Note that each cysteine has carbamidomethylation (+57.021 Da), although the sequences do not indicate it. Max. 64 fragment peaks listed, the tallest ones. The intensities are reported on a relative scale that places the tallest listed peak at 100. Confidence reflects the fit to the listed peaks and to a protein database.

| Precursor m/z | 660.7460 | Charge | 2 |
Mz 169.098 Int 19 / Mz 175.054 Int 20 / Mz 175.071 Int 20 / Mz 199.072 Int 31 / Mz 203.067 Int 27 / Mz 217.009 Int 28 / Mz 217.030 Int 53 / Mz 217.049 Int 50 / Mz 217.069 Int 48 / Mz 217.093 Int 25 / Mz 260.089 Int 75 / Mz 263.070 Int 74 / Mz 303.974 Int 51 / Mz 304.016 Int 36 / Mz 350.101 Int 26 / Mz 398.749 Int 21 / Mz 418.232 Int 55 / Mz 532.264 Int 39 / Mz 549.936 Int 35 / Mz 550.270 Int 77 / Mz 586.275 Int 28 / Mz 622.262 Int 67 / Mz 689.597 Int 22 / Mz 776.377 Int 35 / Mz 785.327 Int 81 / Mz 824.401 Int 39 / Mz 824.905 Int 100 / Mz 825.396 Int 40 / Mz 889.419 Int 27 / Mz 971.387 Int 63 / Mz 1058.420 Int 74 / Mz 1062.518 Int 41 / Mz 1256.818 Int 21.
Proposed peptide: M[Oxidation]DSGEYSCEAR
Confidence in the match: high
Elemental formula: C50H77N15O23S2
Calculated monoisotopic mass: 1319.4758 Da
Mass error: +1.2 ppm
Intensity explained: 34%
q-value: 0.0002
Protein match: Junctional adhesion molecule B (JAM2, A4IFI9)
Location: 207-217
Species: Bos taurus
Observed mass: 1319.477 Da
Peak identities:
b_2-64	199.072
int(DSG)	260.089
b_2	263.070
b_3	350.101
y_5	622.262
y_6	785.327
y_8	971.387
y_9	1058.420

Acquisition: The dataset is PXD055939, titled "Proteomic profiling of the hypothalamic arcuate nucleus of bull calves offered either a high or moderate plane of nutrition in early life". Source organism: Bos taurus. Sample details: material: hypothalamic arcuate nucleus. Proteolysis was carried out with trypsin. Spectra from Q Exactive HF, fragmentation method HCD.